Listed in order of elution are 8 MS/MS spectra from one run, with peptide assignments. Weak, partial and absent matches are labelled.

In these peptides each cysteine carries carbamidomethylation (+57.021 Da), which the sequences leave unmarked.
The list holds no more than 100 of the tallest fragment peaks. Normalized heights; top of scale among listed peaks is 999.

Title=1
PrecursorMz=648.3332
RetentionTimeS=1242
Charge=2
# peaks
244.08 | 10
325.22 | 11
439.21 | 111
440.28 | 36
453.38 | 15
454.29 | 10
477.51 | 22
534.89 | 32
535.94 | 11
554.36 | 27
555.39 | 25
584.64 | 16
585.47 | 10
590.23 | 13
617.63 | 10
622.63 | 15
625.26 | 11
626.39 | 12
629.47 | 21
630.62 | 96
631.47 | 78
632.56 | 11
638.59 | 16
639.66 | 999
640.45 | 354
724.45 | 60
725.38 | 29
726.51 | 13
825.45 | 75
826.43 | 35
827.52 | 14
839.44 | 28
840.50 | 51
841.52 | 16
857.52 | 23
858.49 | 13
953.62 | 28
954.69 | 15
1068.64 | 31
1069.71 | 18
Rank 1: LANATTK(+42.01)DTYR (prob. 70%)
Ions assigned:
m/z 439.21: y3
m/z 440.28: y3 13C
m/z 639.66: precursor-H2O^2
m/z 825.45: y6
m/z 826.43: y6 13C
m/z 839.44: b8-H2O
m/z 840.50: b8-NH3
m/z 841.52: b8-NH3 13C
m/z 857.52: b8
m/z 858.49: b8 13C

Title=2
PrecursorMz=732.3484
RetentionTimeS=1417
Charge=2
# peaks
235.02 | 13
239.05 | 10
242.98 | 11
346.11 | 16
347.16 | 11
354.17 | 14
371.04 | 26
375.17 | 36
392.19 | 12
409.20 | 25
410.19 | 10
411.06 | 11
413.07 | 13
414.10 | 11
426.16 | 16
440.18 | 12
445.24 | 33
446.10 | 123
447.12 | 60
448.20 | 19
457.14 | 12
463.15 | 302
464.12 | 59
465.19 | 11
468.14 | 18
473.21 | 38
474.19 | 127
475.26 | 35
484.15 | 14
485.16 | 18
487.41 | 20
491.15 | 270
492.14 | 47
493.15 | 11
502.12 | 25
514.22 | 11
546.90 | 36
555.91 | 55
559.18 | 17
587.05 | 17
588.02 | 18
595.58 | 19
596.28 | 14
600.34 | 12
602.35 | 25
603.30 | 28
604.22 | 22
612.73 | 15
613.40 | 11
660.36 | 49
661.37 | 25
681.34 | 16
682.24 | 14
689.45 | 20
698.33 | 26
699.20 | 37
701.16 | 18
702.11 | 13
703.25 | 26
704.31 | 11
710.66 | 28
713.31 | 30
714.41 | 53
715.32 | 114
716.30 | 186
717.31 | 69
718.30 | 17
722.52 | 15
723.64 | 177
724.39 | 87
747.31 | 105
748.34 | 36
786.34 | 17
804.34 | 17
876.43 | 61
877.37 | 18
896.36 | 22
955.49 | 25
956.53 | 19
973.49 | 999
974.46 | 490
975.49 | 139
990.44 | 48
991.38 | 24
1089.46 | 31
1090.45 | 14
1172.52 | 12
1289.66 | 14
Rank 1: no peptide assigned

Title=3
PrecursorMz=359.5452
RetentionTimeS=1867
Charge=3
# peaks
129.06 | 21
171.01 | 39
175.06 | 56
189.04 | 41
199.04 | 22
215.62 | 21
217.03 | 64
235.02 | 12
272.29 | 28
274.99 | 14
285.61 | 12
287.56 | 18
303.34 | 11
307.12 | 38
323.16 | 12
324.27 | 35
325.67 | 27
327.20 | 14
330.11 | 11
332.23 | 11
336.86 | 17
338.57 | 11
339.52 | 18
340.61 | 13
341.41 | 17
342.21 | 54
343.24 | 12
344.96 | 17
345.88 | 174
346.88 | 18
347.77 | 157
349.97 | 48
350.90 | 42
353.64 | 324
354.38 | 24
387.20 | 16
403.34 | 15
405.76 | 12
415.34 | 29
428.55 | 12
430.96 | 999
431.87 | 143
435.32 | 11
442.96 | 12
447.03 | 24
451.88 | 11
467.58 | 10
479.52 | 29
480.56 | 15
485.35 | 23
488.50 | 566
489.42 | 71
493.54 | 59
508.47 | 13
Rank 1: TDK(+42.01)FIVRR (prob. 95%)
PTMs: acetylation on K3
Ions assigned:
m/z 175.06: y1
m/z 189.04: a2
m/z 199.04: b2-H2O
m/z 217.03: b2
m/z 272.29: y4^2
m/z 324.27: b5^2
m/z 345.88: y5^2
m/z 353.64: precursor-H2O^3
m/z 430.96: y6^2
m/z 488.50: y7^2

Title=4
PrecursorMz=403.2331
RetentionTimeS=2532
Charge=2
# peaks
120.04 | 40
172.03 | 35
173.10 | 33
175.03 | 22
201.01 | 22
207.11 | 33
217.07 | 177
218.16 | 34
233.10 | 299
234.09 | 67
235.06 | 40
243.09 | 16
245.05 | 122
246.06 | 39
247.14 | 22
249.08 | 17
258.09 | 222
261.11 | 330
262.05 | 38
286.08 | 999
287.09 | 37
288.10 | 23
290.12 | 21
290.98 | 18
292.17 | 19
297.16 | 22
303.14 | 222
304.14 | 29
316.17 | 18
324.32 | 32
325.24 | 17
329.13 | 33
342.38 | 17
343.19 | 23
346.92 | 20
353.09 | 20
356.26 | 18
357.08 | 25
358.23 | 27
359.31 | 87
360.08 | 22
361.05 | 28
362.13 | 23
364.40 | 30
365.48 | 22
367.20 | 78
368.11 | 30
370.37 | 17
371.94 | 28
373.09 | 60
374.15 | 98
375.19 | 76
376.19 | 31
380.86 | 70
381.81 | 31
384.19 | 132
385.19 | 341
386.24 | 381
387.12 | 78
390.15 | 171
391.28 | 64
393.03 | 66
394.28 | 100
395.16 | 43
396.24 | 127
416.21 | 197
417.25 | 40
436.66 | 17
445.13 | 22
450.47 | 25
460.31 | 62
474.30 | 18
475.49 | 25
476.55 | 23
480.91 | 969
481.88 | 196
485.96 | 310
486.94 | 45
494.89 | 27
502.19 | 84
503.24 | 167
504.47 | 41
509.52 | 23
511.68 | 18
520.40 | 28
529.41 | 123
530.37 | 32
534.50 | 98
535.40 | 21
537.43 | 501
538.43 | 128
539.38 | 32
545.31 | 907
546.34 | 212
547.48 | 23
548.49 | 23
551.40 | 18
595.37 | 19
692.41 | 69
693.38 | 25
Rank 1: LFELGAR (prob. 85%)
PTMs: none
Ions assigned:
m/z 120.04: immonium F
m/z 175.03: y1
m/z 233.10: a2
m/z 261.11: b2
m/z 286.08: y3-NH3
m/z 303.14: y3
m/z 390.15: b3
m/z 391.28: b3 13C
m/z 394.28: precursor-H2O^2
m/z 416.21: y4
m/z 417.25: y4 13C
m/z 503.24: b4
m/z 545.31: y5
m/z 546.34: y5 13C
m/z 692.41: y6
m/z 693.38: y6 13C

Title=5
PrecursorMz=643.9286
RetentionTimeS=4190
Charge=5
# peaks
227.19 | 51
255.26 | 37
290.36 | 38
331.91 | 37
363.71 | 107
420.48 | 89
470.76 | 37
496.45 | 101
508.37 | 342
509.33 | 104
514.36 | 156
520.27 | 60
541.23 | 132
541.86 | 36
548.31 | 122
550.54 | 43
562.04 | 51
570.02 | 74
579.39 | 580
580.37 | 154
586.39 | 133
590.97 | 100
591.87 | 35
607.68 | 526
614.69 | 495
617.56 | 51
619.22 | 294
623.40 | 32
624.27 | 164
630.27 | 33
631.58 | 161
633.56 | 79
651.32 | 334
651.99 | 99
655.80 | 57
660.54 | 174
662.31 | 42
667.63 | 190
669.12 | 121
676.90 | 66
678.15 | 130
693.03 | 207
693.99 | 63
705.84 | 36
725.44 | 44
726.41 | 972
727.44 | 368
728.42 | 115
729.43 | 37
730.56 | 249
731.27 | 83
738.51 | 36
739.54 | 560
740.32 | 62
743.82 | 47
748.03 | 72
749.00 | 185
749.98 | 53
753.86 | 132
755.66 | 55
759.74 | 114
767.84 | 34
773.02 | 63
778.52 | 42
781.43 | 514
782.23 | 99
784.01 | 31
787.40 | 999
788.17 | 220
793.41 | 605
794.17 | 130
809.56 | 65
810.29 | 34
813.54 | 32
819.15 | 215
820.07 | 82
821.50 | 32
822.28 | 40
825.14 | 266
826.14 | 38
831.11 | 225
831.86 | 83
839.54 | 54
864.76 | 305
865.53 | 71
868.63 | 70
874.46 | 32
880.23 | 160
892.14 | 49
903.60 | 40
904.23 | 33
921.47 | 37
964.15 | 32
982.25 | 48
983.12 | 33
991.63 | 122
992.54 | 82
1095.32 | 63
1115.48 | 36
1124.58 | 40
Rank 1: LLGDDPKEEEKLESHLQNLSTLM(+15.99)APTYK (prob. 99%)
PTMs: oxidation on M23
Protein match: Methylcytosine dioxygenase TET2 (TET2, Q6N021)
Ions assigned:
m/z 227.19: b2
m/z 363.71: y6^2
m/z 420.48: y7^2
m/z 508.37: y4
m/z 509.33: y4 13C
m/z 514.36: b5
m/z 579.39: y5
m/z 580.37: y5 13C
m/z 693.03: b18^3
m/z 726.41: y6
m/z 727.44: y6 13C
m/z 730.56: b19^3
m/z 739.54: b7
m/z 759.74: b20^3
m/z 793.41: b21^3
m/z 821.50: y7-H2O
m/z 831.11: b22^3
m/z 839.54: y7
m/z 868.63: b8
m/z 1095.32: b19^2

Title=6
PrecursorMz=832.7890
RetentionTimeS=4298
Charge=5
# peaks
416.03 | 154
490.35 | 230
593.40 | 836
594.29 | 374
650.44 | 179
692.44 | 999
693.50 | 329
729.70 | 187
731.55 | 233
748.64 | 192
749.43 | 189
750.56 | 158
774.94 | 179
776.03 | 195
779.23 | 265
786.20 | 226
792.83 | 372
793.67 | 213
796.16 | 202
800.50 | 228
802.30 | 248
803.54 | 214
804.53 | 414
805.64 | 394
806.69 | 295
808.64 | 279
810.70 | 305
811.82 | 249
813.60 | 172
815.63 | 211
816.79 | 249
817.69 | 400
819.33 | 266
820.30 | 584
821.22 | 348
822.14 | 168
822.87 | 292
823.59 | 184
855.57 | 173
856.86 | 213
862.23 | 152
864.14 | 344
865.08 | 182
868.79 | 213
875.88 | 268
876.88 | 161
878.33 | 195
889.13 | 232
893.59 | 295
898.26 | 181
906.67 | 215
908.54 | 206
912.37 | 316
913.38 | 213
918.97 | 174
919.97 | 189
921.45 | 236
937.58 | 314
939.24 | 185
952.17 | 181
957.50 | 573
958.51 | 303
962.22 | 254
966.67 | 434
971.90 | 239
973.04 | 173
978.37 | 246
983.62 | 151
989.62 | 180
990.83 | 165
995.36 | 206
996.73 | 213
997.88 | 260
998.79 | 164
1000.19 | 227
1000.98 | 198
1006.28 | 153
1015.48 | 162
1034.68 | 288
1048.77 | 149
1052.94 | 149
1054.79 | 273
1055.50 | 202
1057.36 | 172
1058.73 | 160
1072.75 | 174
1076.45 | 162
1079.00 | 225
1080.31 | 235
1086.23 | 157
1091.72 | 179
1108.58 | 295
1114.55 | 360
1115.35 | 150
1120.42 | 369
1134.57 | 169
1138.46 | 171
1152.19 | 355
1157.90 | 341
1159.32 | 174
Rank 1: no confident match

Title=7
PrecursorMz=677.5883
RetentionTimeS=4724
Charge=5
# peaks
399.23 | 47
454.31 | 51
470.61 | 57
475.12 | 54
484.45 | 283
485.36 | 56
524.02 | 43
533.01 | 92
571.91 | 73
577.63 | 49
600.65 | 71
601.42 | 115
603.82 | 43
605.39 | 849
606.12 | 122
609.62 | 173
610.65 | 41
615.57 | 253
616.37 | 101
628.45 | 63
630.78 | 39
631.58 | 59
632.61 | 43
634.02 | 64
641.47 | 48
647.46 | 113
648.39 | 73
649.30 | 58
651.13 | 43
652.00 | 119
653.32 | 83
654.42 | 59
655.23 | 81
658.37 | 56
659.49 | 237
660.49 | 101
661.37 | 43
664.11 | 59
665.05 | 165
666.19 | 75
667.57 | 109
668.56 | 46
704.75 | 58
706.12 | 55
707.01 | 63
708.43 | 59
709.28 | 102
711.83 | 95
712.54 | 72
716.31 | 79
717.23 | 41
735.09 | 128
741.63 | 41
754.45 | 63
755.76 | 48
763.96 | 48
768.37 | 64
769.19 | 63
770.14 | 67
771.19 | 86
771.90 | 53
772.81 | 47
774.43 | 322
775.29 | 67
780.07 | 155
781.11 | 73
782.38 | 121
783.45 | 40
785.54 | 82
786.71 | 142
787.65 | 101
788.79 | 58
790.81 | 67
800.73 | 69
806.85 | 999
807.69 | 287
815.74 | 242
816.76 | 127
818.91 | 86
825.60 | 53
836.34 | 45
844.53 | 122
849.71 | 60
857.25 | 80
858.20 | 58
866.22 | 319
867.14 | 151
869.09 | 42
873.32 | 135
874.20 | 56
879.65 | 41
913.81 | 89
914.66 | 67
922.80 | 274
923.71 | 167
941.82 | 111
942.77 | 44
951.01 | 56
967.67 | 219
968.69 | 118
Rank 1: IKEIKELLPPVALLEKFPATENAANTVAHAR (prob. 85%)
PTMs: none
Ions assigned:
m/z 454.31: y4
m/z 484.45: b4 or b8^2
m/z 533.01: b9^2
m/z 768.37: y7
m/z 774.43: y22^3
m/z 785.54: y15^2
m/z 806.85: y23^3
m/z 967.67: b8
m/z 968.69: b8 13C

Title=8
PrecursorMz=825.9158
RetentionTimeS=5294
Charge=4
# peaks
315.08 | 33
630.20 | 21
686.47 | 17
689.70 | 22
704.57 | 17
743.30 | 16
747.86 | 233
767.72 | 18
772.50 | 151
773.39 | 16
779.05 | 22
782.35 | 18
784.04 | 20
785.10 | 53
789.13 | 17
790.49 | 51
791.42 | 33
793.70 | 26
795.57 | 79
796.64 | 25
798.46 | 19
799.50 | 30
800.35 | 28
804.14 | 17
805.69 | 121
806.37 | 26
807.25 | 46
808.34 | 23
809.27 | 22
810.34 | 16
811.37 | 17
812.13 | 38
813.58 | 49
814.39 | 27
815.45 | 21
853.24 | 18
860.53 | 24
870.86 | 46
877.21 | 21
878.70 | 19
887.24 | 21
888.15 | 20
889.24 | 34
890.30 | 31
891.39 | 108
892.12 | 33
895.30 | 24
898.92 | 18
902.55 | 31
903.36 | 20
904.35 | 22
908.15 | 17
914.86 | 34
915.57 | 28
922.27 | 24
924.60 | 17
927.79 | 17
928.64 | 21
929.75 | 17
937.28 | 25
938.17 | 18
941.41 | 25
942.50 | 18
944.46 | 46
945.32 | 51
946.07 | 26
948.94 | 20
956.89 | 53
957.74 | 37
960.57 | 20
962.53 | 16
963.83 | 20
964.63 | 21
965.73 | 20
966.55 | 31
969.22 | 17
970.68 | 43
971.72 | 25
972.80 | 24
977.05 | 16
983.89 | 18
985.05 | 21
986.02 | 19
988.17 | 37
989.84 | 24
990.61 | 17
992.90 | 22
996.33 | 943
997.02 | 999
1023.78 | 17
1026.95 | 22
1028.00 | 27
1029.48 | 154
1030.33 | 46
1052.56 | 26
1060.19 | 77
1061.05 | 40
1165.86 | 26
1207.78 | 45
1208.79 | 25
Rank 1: no confident match

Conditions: Proteolysis: trypsin. Run on LTQ Orbitrap Elite, fragmented with CID. Low-resolution MS/MS; allow 0.5 m/z on fragment masses.